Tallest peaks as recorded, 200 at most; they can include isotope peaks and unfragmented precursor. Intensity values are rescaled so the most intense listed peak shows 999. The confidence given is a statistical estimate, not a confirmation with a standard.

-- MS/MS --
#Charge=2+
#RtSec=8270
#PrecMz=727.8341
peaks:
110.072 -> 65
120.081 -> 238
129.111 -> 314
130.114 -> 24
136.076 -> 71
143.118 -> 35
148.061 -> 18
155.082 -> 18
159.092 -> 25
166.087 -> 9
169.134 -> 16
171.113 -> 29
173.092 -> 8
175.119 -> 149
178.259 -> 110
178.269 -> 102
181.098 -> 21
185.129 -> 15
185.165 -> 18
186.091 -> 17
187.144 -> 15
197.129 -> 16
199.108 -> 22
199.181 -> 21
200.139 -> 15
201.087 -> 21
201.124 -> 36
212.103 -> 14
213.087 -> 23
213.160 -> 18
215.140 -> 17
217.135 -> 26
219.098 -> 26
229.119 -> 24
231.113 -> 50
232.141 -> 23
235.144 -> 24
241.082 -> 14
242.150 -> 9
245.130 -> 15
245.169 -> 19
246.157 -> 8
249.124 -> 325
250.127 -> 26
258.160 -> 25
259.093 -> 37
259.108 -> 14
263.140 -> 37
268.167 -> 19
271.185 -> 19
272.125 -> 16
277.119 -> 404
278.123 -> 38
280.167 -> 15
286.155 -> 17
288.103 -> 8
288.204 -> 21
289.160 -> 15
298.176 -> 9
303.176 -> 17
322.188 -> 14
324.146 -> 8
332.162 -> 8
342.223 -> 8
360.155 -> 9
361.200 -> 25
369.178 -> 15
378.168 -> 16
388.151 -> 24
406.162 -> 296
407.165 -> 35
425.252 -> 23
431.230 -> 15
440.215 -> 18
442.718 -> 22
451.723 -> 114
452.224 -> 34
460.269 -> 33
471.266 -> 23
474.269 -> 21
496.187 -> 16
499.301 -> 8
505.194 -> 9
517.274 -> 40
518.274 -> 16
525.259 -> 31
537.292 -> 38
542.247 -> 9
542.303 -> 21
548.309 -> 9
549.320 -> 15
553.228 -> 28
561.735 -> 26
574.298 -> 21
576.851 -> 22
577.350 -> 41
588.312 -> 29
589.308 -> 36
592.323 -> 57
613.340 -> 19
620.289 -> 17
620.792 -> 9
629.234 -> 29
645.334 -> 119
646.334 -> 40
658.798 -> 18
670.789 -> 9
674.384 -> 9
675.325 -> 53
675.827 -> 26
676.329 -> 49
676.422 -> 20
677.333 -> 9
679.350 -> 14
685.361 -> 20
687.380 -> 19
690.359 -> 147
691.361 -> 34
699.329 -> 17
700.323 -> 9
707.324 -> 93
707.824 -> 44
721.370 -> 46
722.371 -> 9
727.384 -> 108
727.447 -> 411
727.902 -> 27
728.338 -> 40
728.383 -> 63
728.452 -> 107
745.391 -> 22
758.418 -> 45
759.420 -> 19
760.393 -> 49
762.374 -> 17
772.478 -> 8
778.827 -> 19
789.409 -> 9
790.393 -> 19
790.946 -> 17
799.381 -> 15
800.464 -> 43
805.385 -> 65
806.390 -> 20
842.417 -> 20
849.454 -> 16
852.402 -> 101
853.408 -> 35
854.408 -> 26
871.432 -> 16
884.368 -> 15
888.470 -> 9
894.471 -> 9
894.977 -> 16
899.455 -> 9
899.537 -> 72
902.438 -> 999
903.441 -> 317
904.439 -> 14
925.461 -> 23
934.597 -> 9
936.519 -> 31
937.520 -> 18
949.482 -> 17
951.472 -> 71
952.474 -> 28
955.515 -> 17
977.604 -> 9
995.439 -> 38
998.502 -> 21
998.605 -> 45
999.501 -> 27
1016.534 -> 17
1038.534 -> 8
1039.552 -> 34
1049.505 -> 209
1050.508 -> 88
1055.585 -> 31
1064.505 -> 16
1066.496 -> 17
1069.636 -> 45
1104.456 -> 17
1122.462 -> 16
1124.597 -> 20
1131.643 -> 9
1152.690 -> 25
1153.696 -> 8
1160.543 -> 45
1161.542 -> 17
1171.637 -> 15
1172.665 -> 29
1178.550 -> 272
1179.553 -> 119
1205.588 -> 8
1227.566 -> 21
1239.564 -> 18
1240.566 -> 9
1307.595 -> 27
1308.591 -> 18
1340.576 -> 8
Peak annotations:
120.08	F immonium
159.09	W immonium
175.12	y1
201.12	int(EV-CO)
213.09	int(PD)
217.14	int(FP-CO)
229.12	int(EV)
241.08	int(EE-H2O)
245.13	int(FP)
249.12	a2
250.13	a2+i
258.16	int(VW-CO)
259.09	int(EE)
259.11	b2-H2O
277.12	b2
278.12	b2+i
286.16	int(VW)
360.16	int(FPD)
361.20	y2
378.17	a3
388.15	b3-H2O
406.16	b3
407.17	b3+i
442.72	y7-H2O^2
451.72	y7^2
452.22	y7^2+i
460.27	y3
525.26	y8^2
542.25	int(PDTEV)
553.23	b4
589.31	y4
690.36	y5
691.36	y5+i
805.39	y6
806.39	y6+i
902.44	y7
903.44	y7+i
904.44	y7+2i
1049.51	y8
1050.51	y8+i
1160.54	y9-H2O
1161.54	y9-H2O+i
1178.55	y9
1179.55	y9+i
1307.60	y10
1308.59	y10+i
Ranking: {"FEEFPDTEVWR": "firm, 99%"}
Bonds covered: 10 of 10
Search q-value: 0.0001
Order not shown by the fragments: none

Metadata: The material is from Rhizobium etli CFN 42. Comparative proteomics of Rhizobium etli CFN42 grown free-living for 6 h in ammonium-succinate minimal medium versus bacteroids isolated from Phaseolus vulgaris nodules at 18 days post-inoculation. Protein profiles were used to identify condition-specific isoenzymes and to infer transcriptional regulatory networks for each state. Experimental condition: strain: CFN42; material: free-living cells; setting: free-living culture; time: 6 h growth; medium: minimal medium with ammonium chloride and succinate. The enzyme used for digestion was trypsin. Run on LTQ, fragmented with HCD.